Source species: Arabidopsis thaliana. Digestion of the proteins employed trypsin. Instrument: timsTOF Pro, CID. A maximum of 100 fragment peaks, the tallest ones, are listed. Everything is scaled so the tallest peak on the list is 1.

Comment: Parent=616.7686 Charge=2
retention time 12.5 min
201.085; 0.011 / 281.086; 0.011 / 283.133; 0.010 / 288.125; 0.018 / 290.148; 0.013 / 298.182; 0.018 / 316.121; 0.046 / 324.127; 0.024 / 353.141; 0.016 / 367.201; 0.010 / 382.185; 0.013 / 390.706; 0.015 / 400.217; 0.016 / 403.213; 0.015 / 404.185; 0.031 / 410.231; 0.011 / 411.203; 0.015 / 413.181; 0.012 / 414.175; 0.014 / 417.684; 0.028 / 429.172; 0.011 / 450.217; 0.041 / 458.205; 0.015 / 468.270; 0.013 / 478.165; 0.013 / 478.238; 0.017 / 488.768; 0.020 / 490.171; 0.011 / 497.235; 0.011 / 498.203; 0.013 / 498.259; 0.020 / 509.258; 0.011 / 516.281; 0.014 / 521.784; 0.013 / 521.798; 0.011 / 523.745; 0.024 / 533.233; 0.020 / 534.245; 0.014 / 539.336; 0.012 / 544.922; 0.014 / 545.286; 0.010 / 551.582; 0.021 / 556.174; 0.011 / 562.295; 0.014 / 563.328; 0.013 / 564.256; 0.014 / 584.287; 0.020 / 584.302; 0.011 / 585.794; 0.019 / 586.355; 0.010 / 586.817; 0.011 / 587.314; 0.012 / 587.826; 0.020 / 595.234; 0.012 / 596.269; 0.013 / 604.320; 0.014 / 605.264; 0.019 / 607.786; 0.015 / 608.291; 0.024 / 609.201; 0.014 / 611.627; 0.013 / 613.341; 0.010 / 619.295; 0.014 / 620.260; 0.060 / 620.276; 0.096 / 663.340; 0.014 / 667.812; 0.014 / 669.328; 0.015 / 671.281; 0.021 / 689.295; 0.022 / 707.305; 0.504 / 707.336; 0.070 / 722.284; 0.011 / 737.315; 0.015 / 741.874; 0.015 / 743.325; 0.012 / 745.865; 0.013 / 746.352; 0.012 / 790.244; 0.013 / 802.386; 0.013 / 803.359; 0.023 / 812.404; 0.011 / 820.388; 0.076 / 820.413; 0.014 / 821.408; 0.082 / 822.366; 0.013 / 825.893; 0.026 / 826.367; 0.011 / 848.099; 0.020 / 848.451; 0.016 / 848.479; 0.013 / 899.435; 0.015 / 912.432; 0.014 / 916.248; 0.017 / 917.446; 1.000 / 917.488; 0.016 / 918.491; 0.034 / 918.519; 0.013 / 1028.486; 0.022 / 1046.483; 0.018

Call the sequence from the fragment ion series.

Given a precursor m/z of 616.7686 and a charge of 2+, the neutral mass equals 1231.523 Da.

The y ladder begins at 19.018 (water plus a proton) and is read from the C-terminus:
y2 290.148: +271.130 = tentatively D + R, order unknown
y3 404.185: +114.037 = N
y4 533.233: +129.048 = E
y5 620.260: +87.027 = S
y6 707.305: +87.045 = S
y7 820.388: +113.083 = L/I
y8 917.446: +97.058 = P
y9 1046.483: +129.037 = E
Last y -> MH+ (whole peptide): 186.05 = tentatively A + D, or E + G, order unknown

These steps get as far as [186.05 Da]EPLSSEN[271.130 Da], leaving the gaps open. Any L could be I.

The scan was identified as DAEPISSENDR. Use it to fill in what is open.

186.05 Da is DA, whose residues add up to 186.064.
271.130 Da is DR, whose residues add up to 271.128.
Total: 1231.532 Da calculated, 1231.523 Da from the precursor.

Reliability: good
Marked peaks: a3 288.125; y2 290.148; b3 316.121; y3 404.185; y8-H2O^2+ 450.217; y9^2+ 523.745; y4 533.233; y5 620.260; y6-H2O 689.295; y6 707.305; y7-H2O 802.386; y7-NH3 803.359; y7 820.388; y8-H2O 899.435; y8 917.446; y9-H2O 1028.486; y9 1046.483